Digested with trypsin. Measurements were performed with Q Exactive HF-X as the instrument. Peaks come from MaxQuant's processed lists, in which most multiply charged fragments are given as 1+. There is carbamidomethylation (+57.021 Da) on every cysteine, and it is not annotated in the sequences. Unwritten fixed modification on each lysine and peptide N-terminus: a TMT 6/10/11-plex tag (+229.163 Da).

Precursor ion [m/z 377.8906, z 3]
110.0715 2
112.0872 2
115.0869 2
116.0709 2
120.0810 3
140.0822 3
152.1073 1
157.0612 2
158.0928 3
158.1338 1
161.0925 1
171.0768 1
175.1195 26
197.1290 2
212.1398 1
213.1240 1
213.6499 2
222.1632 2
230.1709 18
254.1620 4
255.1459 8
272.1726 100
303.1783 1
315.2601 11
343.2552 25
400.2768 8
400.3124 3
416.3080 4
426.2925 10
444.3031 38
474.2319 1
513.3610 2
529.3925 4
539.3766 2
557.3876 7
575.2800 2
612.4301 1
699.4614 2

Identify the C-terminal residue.
R, arginine.

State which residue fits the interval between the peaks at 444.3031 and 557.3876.
Gap 113.0845: leucine or isoleucine (L/I), residue mass 113.0841.

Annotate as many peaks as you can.
112.0872 [imm(R-NH3)]; 158.0928 [y1-NH3]; 175.1195 [y1]; 230.1709 [cleaved tag]; 254.1620 [y2-H2O]; 255.1459 [y2-NH3]; 272.1726 [y2]; 315.2601 [a1]; 343.2552 [b1]; 416.3080 [a2]; 426.2925 [b2-H2O]; 444.3031 [b2]; 474.2319 [y4]; 529.3925 [a3]; 539.3766 [b3-H2O]; 557.3876 [b3]; 575.2800 [y5]

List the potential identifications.
ITLTSDPR (prob. 0.99)

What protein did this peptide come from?
Ubiquitin-fold modifier 1 (UFM1, P61960), residues 8 to 15.